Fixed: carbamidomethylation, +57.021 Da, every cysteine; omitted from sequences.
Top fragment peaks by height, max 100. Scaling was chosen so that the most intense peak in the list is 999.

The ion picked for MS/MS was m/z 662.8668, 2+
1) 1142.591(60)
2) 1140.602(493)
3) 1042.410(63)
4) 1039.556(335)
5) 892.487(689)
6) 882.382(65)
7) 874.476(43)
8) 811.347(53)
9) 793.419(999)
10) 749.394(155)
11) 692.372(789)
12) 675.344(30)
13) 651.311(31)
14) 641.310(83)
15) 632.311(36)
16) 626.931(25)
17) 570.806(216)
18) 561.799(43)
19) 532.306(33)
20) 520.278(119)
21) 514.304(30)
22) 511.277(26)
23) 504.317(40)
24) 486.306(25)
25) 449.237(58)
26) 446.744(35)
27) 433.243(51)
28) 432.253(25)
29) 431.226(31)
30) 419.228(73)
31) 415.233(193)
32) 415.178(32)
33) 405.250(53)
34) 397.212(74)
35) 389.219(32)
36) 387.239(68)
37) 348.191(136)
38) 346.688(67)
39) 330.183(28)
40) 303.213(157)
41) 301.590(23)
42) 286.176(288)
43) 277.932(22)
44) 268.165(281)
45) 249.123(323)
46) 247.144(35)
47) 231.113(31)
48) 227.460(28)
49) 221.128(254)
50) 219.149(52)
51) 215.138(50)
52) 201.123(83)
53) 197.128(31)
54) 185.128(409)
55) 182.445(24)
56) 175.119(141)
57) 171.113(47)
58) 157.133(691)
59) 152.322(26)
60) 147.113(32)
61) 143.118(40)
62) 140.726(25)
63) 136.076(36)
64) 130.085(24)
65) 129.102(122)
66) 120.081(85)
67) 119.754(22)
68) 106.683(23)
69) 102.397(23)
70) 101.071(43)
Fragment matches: y6 at 793.419; y5 at 692.372; a2 at 157.133; y7 at 892.487; y9 at 1140.602; b2 at 185.128; y8 at 1039.556; int. TF at 249.123; b3 at 286.176; b3-H2O at 268.165; int. TF-CO at 221.128; y9 2+ at 570.806; b4-H2O at 415.233; y2 at 303.213; y1 at 175.119; int. TFV at 348.191; y8 2+ at 520.278; immonium F at 120.081; int. VT at 201.123; y6 2+ at 397.212; y5 2+ at 346.688; int. TFVT at 449.237; a4 at 405.250; int. FV-CO at 219.149; b4 at 433.243; int. IT at 215.138; y7-H2O at 874.476; y9-H2O 2+ at 561.799; a5 at 504.317; immonium Y at 136.076; int. FV at 247.144; y7 2+ at 446.744; b5 at 532.306; int. TF-H2O at 231.113; int. IT-H2O at 197.128; y5-NH3 at 675.344; b5-H2O at 514.304; int. TFV-H2O at 330.183; y8-H2O 2+ at 511.277; y3 at 432.253
Peptide call: AITFVTPYEKR
Confidence: 0.99
Also possible: nothing close
Monoisotopic mass: 1323.7187 Da | Precursor error: +0.3 ppm | Intensity explained: 85% | Backbone bonds with an ion: 8 of 10 | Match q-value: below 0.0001 | Source protein: ATP-dependent RNA helicase DbpA (dbpA, A0ABN3ZFV8) | Protein positions: 342-352 | Protein's organism: Bacillus atrophaeus

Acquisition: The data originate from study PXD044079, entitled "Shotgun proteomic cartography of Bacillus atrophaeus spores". Material from Bacillus atrophaeus ATCC 9372 was analysed. Conditions of this sample: strain: ATCC 9372; material: spores; extract: SDS-PAGE single band, trypsin digest. Protein digestion was performed with trypsin. Acquisition instrument: Q Exactive HF.